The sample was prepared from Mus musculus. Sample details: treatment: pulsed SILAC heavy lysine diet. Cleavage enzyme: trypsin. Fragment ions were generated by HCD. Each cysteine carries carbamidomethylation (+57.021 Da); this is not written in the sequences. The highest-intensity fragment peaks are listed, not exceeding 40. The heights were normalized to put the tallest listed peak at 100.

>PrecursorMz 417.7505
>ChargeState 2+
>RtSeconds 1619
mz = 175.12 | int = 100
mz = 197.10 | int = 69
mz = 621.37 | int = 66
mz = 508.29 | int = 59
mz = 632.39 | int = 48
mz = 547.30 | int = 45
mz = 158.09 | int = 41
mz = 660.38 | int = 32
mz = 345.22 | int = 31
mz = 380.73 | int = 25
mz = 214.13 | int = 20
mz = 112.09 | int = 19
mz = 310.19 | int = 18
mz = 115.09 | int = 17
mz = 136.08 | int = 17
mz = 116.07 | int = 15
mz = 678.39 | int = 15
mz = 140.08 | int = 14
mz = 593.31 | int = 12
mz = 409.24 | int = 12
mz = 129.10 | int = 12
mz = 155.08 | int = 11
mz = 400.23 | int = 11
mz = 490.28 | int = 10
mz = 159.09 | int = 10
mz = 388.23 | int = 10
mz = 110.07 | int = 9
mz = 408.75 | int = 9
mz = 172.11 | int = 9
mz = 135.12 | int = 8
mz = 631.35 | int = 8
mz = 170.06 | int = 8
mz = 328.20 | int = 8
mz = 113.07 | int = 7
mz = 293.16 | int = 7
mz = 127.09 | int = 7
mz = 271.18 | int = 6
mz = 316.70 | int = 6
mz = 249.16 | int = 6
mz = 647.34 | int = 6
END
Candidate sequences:
  GRLYGLR, 0.99
Modified residues: none | Mass error: -0.9 ppm | Bonds covered: 5 of 6 | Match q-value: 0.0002 | Organism: Mus musculus | Neutral mass: 833.486 Da | Stretches of unproven order: G1-R2
Peak labels: immonium R-NH3 = 112.09 | immonium Y = 136.08 | y1-NH3 = 158.09 | y1 = 175.12 | b2-NH3 = 197.10 | b2 = 214.13 | y2-NH3 = 271.18 | b3-NH3 = 310.19 | y3-NH3 = 328.20 | y3 = 345.22 | y6-NH3(2+) = 380.73 | parent-H2O(2+) = 408.75 | parent-NH3(2+) = 409.24 | b4 = 490.28 | y4 = 508.29 | b5 = 547.30 | y5 = 621.37 | a6 = 632.39 | b6 = 660.38